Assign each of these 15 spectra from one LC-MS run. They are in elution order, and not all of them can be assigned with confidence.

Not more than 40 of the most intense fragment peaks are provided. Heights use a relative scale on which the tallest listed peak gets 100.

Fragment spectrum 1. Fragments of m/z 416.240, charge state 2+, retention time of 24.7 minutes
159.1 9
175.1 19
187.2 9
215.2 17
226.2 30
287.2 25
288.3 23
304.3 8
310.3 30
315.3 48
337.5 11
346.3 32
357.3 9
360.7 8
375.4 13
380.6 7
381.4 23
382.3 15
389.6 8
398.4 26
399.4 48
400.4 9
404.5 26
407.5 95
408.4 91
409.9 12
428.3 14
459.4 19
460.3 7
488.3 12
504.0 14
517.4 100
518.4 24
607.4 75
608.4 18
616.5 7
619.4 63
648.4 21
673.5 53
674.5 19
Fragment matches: 175.1: y1 +R; 517.4: y4 +LQT; 616.5: y5 +V; 673.5: y6 +G; 337.5: y6(2+); 159.1: b2 +SA; 315.3: b4 +GV; 428.3: b5 +L; 407.5: precursor-H2O(2+); 518.4: y4 13C; 674.5: y6 13C
Best candidate: SAGVLQTR
Confidence: high, 98%
Bond coverage: 5 of 7
Precursor neutral mass: 830.465 Da

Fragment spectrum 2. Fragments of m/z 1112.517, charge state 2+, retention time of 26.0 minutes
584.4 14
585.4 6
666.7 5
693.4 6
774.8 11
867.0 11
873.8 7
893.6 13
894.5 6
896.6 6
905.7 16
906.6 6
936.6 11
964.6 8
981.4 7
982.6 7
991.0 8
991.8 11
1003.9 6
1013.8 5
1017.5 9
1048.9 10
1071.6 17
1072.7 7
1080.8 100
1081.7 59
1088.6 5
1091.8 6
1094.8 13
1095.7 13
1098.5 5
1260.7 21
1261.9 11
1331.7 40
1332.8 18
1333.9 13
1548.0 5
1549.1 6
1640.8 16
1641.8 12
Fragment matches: 584.4: y6; 936.6: y9 +SHK; 1260.7: y12 +PQV; 1331.7: y13 +A; 1548.0: y15 +TD; 774.8: y15(2+); 905.7: y17(2+) +M(ox)D; 893.6: b8; 964.6: b9 +A; 1640.8: b15; 991.0: b19(2+); 1017.5: y10-H2O; 896.6: y17-H2O(2+); 585.4: y6 13C; 894.5: b8 13C; 1261.9: y12 13C; 1332.8: y13 13C; 1549.1: y15 13C; 1641.8: b15 13C
Best candidate: AEVDM(ox)DTDAPQVSHKPGGEPK
Confidence: fairly high, 90%
Bond coverage: 7 of 20
Precursor neutral mass: 2223.019 Da

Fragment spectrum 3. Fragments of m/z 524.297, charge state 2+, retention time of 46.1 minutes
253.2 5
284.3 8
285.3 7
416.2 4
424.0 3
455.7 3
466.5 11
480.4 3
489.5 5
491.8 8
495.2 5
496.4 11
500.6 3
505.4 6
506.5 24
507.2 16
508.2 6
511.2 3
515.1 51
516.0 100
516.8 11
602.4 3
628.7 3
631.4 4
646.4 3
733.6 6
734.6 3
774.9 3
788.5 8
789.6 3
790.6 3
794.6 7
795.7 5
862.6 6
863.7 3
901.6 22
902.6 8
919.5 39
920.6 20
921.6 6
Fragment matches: 646.4: y5; 733.6: y6 +S; 862.6: y7 +E; 919.5: y8 +G; 602.4: b6; 788.5: b7 +W; 901.6: b8 +L; 515.1: precursor-H2O(2+); 734.6: y6 13C; 789.6: b7 13C; 863.7: y7 13C; 920.6: y8 13C
Best candidate: KGESLSWLK
Confidence: high, 99%
Bond coverage: 7 of 8
Precursor neutral mass: 1046.579 Da

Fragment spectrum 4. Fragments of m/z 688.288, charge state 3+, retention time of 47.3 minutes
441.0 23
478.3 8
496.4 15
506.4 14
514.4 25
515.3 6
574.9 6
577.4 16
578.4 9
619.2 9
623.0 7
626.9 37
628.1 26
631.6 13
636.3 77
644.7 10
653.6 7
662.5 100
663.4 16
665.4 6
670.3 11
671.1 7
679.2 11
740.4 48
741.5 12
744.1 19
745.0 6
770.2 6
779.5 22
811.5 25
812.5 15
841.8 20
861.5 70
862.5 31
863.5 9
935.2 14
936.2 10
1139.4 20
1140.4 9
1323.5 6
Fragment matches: 506.4: y4; 577.4: y5 +A; 740.4: y6 +Y; 811.5: y7 +A; 665.4: b5; 1139.4: b9; 626.9: b10(2+) +L; 1323.5: b11 +A; 662.5: b11(2+); 744.1: b12(2+) +Y; 779.5: b13(2+) +A; 653.6: b11-H2O(2+); 770.2: b13-H2O(2+); 741.5: y6 13C; 812.5: y7 13C; 1140.4: b9 13C
Best candidate: M(ox)QM(ox)LEDEDDLAYAETEK
Confidence: fairly high, 90%
Bond coverage: 6 of 16
Precursor neutral mass: 2061.842 Da

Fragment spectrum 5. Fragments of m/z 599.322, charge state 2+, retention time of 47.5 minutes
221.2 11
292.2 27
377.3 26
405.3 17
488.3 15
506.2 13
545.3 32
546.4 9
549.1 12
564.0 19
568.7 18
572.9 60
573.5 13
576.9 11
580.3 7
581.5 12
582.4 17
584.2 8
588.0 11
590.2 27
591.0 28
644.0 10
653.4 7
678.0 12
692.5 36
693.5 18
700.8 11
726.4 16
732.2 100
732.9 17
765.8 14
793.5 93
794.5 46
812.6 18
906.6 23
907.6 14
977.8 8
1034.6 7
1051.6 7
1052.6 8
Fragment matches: 545.3: y5; 692.5: y6 +F; 793.5: y7 +T; 906.6: y8 +I; 221.2: b2 +YG; 292.2: b3 +A; 405.3: b4 +I; 506.2: b5 +T; 653.4: b6 +F; 1051.6: b10; 377.3: a4; 488.3: y4 or b5-H2O; 590.2: precursor-H2O(2+); 546.4: y5 13C; 693.5: y6 13C; 794.5: y7 13C; 907.6: y8 13C
Best candidate: YGAITFGNVQK
Confidence: fairly high, 90%
Bond coverage: 6 of 10
Precursor neutral mass: 1196.629 Da

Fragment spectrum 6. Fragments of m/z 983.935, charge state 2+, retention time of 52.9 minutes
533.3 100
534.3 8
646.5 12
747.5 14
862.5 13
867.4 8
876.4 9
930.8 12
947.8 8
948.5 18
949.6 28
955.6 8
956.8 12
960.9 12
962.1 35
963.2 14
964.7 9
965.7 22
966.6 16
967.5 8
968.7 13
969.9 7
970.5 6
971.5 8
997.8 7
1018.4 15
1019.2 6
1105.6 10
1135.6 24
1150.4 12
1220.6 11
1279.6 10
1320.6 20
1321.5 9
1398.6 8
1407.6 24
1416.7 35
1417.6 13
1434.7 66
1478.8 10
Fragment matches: 533.3: y4; 646.5: y5 +L; 747.5: y6 +T; 862.5: y7 +D; 949.6: y8 +S; 1135.6: y9 +W; 1320.6: y11 +GQ; 1407.6: y12 +S; 1478.8: y13 +A; 876.4: y15(2+) +C(cam)L; 1018.4: b9; 1105.6: b10 +S; 1220.6: b11 +D; 1434.7: b13 +TL; 867.4: y15-H2O(2+); 1416.7: b13-H2O; 534.3: y4 13C; 1417.6: b13-H2O 13C
Best candidate: SQC(cam)LASGQWSDTLPTC(cam)R
Confidence: fairly high, 90%
Bond coverage: 10 of 16
Precursor neutral mass: 1965.855 Da

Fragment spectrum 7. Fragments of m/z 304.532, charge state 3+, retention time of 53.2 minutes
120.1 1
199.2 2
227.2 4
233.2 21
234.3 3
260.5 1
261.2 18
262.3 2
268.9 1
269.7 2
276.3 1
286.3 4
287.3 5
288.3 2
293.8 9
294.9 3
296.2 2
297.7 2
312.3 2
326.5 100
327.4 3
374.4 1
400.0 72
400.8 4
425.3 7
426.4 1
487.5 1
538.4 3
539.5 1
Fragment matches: 312.3: y2 +HR; 425.3: y3 +I; 538.4: y4 +L; 326.5: y5(2+) +I; 400.0: y6(2+) +F; 261.2: b2 +LF; 233.2: a2; 426.4: y3 13C; 539.5: y4 13C
Best candidate: LFILIHR
Confidence: high, 99%
Bond coverage: 5 of 6
Precursor neutral mass: 910.574 Da

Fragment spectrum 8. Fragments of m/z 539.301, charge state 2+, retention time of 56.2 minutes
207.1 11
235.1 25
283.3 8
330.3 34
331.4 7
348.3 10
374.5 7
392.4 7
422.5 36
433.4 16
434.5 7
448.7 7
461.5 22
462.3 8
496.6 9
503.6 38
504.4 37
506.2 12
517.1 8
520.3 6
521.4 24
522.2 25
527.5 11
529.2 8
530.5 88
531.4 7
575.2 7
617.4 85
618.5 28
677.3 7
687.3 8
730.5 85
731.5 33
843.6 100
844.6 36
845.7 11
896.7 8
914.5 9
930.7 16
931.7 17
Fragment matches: 374.5: y4; 617.4: y6 +NE; 730.5: y7 +L; 843.6: y8 +L; 422.5: y8(2+); 930.7: y9 +S; 235.1: b2 +FS; 348.3: b3 +L; 461.5: b4 +L; 931.7: b9; 330.3: b3-H2O; 914.5: b9-NH3; 207.1: a2; 433.4: a4; 530.5: precursor-H2O(2+); 462.3: b4 13C; 618.5: y6 13C; 731.5: y7 13C; 844.6: y8 13C
Best candidate: FSLLNEGGIK
Confidence: high, 99%
Bond coverage: 6 of 9
Precursor neutral mass: 1076.587 Da

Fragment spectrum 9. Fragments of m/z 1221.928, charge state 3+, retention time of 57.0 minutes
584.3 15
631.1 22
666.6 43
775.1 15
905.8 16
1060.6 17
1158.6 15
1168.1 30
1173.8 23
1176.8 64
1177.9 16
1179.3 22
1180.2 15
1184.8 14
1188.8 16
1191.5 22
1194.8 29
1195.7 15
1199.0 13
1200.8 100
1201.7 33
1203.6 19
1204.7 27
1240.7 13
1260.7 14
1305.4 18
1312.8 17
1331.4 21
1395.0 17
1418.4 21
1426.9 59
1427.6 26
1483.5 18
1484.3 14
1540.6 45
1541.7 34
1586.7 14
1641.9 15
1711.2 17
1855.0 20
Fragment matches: 584.3: y6; 1260.7: y12; 631.1: y12(2+); 666.6: y13(2+) +A; 905.8: y17(2+); 1176.8: y22(2+); 1426.9: y27(2+); 1483.5: y28(2+) +L; 1312.8: b12; 1855.0: b17; 1711.2: b32(2+)
Best candidate: AWTQVLLGQAEDKAEVDM(ox)DTDAPQVSHKPGGEPK
Confidence: low, 60%
Other contenders: something unlisted [low, 40%]
Precursor neutral mass: 3662.762 Da

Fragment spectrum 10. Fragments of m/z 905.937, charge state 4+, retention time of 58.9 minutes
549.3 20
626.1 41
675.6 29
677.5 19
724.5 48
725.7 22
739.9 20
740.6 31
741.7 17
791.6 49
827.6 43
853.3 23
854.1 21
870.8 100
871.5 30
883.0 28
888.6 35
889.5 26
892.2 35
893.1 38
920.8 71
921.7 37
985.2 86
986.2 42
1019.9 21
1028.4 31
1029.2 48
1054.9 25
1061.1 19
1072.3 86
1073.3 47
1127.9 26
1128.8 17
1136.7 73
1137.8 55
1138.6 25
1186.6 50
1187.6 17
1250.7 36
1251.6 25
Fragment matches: 870.8: y8; 677.5: y12(2+); 920.8: y17(2+); 985.2: y18(2+) +E; 1072.3: y20(2+) +SS; 1136.7: y21(2+) +E; 724.5: b8; 1250.7: b13; 675.6: b14(2+) +V; 1127.9: y21-H2O(2+); 1251.6: b13 13C
Best candidate: LASGNPAIVQDAIVESSEGEATQQEPEHGEDTIAK
Confidence: fairly high, 90%
Bond coverage: 8 of 34
Precursor neutral mass: 3619.719 Da

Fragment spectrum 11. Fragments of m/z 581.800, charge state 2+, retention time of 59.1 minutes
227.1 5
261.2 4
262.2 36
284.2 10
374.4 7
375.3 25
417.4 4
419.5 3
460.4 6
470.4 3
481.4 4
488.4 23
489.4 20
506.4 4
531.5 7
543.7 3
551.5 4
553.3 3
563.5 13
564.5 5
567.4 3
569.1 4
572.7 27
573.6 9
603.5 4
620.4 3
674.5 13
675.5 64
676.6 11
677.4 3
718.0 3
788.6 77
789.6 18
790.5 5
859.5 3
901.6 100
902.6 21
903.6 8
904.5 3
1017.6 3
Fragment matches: 261.2: y2 +NK; 374.4: y3 +L; 489.4: y4 +D; 675.5: y5 +W; 788.6: y6 +I; 901.6: y7 +I; 531.5: y8(2+) +C(cam); 262.2: b2 +TC(cam); 375.3: b3 +I; 488.4: b4 +I; 674.5: b5 +W; 902.6: b7 +DL; 470.4: b4-H2O; 460.4: a4; 572.7: precursor-H2O(2+); 676.6: y5 13C; 789.6: y6 13C; 903.6: b7 13C
Best candidate: TC(cam)IIWDLNK
Confidence: high, 99%
Bond coverage: 7 of 8
Precursor neutral mass: 1161.585 Da

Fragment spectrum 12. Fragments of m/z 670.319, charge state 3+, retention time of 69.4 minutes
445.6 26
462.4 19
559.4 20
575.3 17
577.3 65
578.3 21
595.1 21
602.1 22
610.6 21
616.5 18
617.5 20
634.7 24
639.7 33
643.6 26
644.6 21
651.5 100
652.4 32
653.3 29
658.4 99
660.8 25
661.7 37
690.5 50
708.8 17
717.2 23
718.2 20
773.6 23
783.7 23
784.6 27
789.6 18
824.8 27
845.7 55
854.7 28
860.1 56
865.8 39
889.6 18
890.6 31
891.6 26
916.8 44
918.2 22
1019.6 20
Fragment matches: 462.4: y4; 577.3: y5 +D; 690.5: y6 +L; 890.6: y8 +SL; 1019.6: y9 +E; 854.7: y16(2+); 575.3: b5; 789.6: b7 +TL; 660.8: b12(2+); 717.2: b13(2+) +L; 824.8: b15(2+) +DT; 918.2: b17(2+) +VS; 559.4: y5-H2O; 595.1: b11-H2O(2+); 651.5: b12-H2O(2+); 578.3: y5 13C
Best candidate: DWDSATLSNESLLDTVSR
Confidence: fairly high, 90%
Bond coverage: 10 of 17
Precursor neutral mass: 2007.935 Da

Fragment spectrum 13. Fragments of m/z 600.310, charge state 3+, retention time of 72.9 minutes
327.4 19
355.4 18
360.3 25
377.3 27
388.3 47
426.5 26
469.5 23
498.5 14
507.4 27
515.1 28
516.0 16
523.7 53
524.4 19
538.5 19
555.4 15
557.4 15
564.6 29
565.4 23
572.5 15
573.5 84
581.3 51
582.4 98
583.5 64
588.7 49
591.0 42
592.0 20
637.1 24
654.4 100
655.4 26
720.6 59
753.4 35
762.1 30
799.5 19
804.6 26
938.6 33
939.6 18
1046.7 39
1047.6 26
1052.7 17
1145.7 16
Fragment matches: 360.3: y3 +ANR; 507.4: y4 +M(ox); 654.4: y5 +F; 753.4: y6 +V; 377.3: y6(2+); 498.5: y8(2+) +LE; 762.1: y13(2+); 804.6: b7; 1046.7: b9 +LE; 523.7: b9(2+); 1145.7: b10 +V; 573.5: b10(2+); 720.6: b12(2+) +FM(ox); 515.1: b9-H2O(2+); 564.6: b10-H2O(2+); 655.4: y5 13C; 1047.6: b9 13C
Best candidate: YLLQNTALEVFM(ox)ANR
Confidence: fairly high, 90%
Bond coverage: 6 of 14
Precursor neutral mass: 1797.908 Da

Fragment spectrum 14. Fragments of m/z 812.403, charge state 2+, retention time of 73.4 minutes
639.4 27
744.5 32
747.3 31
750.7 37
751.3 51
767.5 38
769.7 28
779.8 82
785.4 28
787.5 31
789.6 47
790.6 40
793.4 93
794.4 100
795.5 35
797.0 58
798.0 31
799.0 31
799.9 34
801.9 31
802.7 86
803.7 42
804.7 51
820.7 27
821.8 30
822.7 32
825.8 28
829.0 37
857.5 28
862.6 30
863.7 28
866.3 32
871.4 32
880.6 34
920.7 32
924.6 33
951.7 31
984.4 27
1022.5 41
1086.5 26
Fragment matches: 639.4: y5; 767.5: y6 +Q; 880.6: y7 +I; 951.7: y8 +A; 1022.5: y9 +A; 744.5: b7; 857.5: b8 +I; 1086.5: b10 +QT; 862.6: y7-H2O
Best candidate: LMELDAAIQTFSER
Confidence: fairly high, 90%
Bond coverage: 6 of 13
Precursor neutral mass: 1622.791 Da

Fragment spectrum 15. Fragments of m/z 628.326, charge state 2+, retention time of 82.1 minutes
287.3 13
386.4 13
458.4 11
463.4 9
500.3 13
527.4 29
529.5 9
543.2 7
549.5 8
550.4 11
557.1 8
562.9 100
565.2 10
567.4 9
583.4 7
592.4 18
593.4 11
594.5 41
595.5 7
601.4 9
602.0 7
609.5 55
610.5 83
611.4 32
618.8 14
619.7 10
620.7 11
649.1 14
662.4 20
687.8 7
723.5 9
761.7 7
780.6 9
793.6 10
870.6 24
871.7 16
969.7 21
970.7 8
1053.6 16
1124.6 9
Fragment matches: 793.6: y6; 1053.6: y8 +LM(ox); 527.4: y8(2+); 1124.6: y9 +A; 562.9: y9(2+); 463.4: b4; 592.4: b5 +E
Best candidate: MALM(ox)EYQILK
Confidence: fairly high, 90%
Bond coverage: 4 of 9
Precursor neutral mass: 1254.637 Da

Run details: The specimen is from Mus musculus. Protease: trypsin. Fragment spectra were generated by CID and measured on LTQ Orbitrap. MS2 resolution: low (0.5 m/z tolerance).